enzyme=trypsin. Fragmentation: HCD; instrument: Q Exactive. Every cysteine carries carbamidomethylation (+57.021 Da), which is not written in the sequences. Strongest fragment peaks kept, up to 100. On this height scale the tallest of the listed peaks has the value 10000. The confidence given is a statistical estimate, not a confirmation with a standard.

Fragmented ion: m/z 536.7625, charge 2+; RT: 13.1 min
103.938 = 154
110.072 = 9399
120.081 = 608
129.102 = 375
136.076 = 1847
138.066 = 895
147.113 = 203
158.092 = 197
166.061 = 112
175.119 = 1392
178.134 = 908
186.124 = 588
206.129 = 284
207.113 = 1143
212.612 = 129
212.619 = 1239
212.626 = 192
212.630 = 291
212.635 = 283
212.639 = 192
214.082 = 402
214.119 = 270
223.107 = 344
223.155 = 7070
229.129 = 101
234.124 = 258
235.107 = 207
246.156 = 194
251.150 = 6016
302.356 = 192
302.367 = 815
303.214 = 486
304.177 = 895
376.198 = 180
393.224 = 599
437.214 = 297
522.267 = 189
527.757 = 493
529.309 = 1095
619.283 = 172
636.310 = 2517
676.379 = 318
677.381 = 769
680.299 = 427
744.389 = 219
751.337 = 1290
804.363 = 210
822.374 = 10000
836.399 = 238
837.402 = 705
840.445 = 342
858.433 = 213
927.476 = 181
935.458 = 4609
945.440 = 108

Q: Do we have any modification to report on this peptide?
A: No reportable modification.

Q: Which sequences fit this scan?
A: HLADNEFAR [99%]

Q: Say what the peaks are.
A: H immonium at 110.07, F immonium at 120.08, y1-NH3 at 158.09, y1 at 175.12, a2 at 223.16, y2-NH3 at 229.13, y2 at 246.16, b2 at 251.15, b3-H2O at 304.18, y3-NH3 at 376.20, y3 at 393.22, b4 at 437.21, y4 at 522.27, prec-H2O++ at 527.76, y5-NH3 at 619.28, y5 at 636.31, b6 at 680.30, y6 at 751.34, y7-H2O at 804.36, y7 at 822.37, y8 at 935.46

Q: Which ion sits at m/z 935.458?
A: mz=935.458; ion=y8; description=the last 8 residues (LADNEFAR), charge 1+

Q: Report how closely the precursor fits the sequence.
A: Error in ppm: +0.6 (calculated m/z 536.7622).